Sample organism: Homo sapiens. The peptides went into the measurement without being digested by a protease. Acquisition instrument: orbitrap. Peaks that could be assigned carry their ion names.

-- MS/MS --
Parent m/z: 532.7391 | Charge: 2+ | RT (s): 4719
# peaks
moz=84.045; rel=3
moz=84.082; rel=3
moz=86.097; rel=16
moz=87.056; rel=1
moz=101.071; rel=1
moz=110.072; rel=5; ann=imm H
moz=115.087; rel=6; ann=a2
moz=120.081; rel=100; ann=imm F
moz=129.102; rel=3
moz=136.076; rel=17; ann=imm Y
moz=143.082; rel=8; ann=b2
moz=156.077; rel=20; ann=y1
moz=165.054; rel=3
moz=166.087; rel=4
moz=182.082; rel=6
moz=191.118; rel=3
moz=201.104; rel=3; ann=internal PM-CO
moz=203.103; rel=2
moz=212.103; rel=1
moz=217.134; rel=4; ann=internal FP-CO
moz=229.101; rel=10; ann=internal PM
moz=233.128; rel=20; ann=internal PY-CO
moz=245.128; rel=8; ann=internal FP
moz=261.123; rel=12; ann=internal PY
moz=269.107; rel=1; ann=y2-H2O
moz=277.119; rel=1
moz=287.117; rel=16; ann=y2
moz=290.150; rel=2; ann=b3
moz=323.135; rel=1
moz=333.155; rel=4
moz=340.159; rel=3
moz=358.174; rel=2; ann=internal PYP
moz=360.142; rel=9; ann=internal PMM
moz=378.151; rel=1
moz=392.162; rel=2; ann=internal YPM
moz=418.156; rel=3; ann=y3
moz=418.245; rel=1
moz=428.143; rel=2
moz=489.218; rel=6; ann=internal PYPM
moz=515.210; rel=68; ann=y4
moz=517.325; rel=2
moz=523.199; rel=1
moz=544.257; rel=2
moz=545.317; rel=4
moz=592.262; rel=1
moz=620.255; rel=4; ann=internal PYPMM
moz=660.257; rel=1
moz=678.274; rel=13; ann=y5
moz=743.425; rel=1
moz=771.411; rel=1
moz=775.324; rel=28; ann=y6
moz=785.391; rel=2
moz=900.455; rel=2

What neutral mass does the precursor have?
1063.464 Da, calculated as (m/z − 1.00728) × 2.

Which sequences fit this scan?
AAFPYPMMH
Reliability: almost certain, 99%

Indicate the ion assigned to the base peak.
m/z 120.081 = imm F; the immonium ion of phenylalanine.

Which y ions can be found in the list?
y1, y2, y3, y4, y5 and y6.

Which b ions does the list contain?
b2 and b3.